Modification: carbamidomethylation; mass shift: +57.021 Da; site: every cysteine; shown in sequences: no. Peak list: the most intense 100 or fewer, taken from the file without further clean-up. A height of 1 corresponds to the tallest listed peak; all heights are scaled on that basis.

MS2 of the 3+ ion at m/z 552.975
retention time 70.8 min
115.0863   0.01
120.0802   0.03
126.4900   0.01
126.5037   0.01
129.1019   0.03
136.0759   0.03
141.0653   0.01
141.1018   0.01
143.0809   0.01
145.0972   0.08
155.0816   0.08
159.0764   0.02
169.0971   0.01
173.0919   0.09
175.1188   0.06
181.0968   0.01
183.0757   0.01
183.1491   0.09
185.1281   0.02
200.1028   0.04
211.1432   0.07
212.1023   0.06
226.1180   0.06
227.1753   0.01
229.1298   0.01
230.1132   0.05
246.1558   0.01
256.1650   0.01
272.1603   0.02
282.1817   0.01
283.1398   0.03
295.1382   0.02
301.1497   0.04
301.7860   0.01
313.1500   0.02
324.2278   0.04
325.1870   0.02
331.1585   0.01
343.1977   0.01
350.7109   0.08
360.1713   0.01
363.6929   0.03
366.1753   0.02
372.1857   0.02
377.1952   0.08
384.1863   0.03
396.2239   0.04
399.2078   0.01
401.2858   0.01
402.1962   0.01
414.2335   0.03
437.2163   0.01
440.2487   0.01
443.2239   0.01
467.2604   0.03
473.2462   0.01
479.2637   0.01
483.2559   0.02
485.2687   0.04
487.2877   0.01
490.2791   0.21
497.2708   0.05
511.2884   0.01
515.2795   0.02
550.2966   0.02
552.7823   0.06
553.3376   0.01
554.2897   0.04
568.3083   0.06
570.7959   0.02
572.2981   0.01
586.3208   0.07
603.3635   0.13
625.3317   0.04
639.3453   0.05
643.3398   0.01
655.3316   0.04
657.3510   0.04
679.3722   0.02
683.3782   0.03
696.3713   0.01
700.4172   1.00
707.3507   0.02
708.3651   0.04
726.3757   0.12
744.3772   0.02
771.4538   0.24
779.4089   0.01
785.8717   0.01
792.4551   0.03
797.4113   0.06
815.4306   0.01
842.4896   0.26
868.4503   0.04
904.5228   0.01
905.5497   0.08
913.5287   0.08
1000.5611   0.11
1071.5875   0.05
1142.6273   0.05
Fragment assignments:
m/z 115.0863: internal AA-CO
m/z 141.0653: internal AS-H2O
m/z 141.1018: internal AP-CO
m/z 143.0809: internal AA
m/z 145.0972: a(2)
m/z 155.0816: b(2)-H2O
m/z 159.0764: internal AS
m/z 169.0971: internal AP
m/z 173.0919: b(2)
m/z 175.1188: y(1)
m/z 183.1491: internal PL-CO
m/z 185.1281: internal AL
m/z 211.1432: internal PL
m/z 212.1023: internal ASA-H2O
m/z 226.1180: b(3)-H2O
m/z 227.1753: internal LL
m/z 229.1298: y(2)-NH3
m/z 230.1132: internal ASA
m/z 246.1558: y(2)
m/z 256.1650: internal ALA
m/z 272.1603: internal SAL
m/z 282.1817: internal APL
m/z 301.1497: internal AASA
m/z 313.1500: b(4)-H2O
m/z 324.2278: internal PLL
m/z 331.1585: b(4)
m/z 343.1977: internal ASAL
m/z 350.7109: y(6)^2
m/z 360.1713: y(3)-NH3
m/z 377.1952: y(3)
m/z 384.1863: b(5)-H2O
m/z 402.1962: b(5)
m/z 473.2462: y(4)-NH3
m/z 487.2877: a(6)
m/z 490.2791: y(4)
m/z 497.2708: b(6)-H2O
m/z 515.2795: b(6)
m/z 568.3083: b(7)-H2O
m/z 586.3208: b(7)
m/z 603.3635: y(5)
m/z 639.3453: b(8)-H2O
m/z 657.3510: b(8)
m/z 700.4172: y(6)
m/z 726.3757: b(9)-H2O
m/z 744.3772: b(9)
m/z 771.4538: y(7)
m/z 797.4113: b(10)-H2O
m/z 815.4306: b(10)
m/z 842.4896: y(8)
m/z 868.4503: b(11)-H2O
m/z 913.5287: y(9)
m/z 1000.5611: y(10)
m/z 1071.5875: y(11)
m/z 1142.6273: y(12)
Best hit: ATASALAASAAAPLLMAR - firm, 99%
Modifications: none | Chemical formula: C71H125N21O22S | Share of listed intensity explained: 78% | Bond coverage: 15 of 17 | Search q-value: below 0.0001 | Neutral mass: 1655.903 Da | Peptide ends: one end was not made by the enzyme | Order not fixed by the main ion series: A1-T2, A3-S4

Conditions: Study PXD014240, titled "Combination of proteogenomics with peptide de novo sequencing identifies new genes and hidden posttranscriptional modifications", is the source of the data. Species sampled: Sordaria macrospora. Sample details: strain: R19027 (wild type); genotype: wild type; genome: PRJNA391581; material: mycelium; time: 7 days; medium: BMM liquid medium; method: trypsin digestion, pH 8. Protein digestion was performed with trypsin.